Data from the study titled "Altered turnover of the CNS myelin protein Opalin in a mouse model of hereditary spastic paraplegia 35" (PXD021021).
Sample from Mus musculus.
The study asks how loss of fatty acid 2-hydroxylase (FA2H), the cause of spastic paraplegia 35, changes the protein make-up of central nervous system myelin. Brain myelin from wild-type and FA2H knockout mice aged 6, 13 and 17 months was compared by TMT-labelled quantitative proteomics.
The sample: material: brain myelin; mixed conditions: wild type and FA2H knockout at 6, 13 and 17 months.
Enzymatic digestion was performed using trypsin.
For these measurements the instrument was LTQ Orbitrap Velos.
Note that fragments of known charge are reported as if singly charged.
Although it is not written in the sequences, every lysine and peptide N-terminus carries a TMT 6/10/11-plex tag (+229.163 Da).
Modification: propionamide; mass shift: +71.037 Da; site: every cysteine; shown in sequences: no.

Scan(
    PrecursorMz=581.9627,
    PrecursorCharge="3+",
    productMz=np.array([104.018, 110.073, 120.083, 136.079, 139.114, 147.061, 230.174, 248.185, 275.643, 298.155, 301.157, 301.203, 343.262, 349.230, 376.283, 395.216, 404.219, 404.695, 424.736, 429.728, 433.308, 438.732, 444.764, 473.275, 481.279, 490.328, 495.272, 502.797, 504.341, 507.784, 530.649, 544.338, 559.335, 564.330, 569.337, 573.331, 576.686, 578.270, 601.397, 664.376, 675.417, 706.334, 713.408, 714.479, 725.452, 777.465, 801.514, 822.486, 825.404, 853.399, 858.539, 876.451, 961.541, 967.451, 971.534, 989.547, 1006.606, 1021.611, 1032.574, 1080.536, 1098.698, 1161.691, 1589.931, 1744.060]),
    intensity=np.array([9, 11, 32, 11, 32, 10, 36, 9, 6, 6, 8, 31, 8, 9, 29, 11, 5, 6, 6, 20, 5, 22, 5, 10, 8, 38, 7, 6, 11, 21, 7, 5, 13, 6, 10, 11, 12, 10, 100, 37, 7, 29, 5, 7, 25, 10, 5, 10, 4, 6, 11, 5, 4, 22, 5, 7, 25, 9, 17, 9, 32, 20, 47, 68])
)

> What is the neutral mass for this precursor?
Result 1742.866 Da; calc: (m/z − 1.00728) × 3.

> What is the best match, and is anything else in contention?
CCQFNLCNK
Assignment confidence: 99%

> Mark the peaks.
376.283 y1, 490.328 y2, 664.376 y3, 777.465 y4, 404.219 b1, 578.270 b2, 706.334 b3, 853.399 b4, 967.451 b5, 1080.536 b6, 120.083 Imm-F, 230.174 tag ion